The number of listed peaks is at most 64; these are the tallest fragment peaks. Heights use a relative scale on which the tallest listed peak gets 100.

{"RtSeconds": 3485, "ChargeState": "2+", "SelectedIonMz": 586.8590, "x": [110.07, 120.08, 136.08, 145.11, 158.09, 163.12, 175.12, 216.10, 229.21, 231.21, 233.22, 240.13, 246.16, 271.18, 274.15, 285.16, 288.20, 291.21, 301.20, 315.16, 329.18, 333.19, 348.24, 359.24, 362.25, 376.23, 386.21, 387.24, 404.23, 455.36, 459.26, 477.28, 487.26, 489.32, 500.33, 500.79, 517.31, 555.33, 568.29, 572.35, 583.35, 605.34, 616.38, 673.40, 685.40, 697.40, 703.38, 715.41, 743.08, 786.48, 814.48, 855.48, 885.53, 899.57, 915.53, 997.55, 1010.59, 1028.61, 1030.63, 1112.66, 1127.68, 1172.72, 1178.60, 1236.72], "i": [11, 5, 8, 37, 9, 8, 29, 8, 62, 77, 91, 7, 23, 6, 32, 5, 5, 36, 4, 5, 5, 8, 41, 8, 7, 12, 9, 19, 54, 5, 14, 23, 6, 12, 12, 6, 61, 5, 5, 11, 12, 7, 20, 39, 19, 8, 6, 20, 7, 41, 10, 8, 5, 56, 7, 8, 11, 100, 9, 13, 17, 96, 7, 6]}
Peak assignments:
y1: 175.12
y2: 288.20
y3: 359.24
y5: 572.35
y6: 673.40
y7: 786.48
y8: 899.57
b1: 274.15
b2: 387.24
b5: 715.41
b6: 814.48
y1-NH3: 158.09
y2-NH3: 271.18
y5-NH3: 555.33
b4-H2O: 583.35
b5-H2O: 697.40
a1: 246.16
precursor: 1172.72
int(NVA): 285.16
int(TNV): 315.16
int(LTN): 329.18
tag ion: 145.11
First choice: [iTRAQ4plex]-ELLTNVALR - confident, 99%
Chemical formula: C49[13C]3H93N14[15N]O15
Cleavages seen: 8 of 8
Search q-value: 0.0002
Observed mass: 1171.703 Da
Stretches of unproven order: none

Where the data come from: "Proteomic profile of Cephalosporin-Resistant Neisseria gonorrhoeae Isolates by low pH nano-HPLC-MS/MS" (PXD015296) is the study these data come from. The sample was sourced from Neisseria gonorrhoeae. Recorded for this sample: material: cells; medium: GC agar; time: 20 h growth; extract: whole-cell lysate, tryptic peptides; itraq channels: reference strain ATCC 49226 (114) and three cephalosporin-resistant clinical isolates (115, 116, 117). Digestion of the proteins employed trypsin. Note that the instrument was Q Exactive.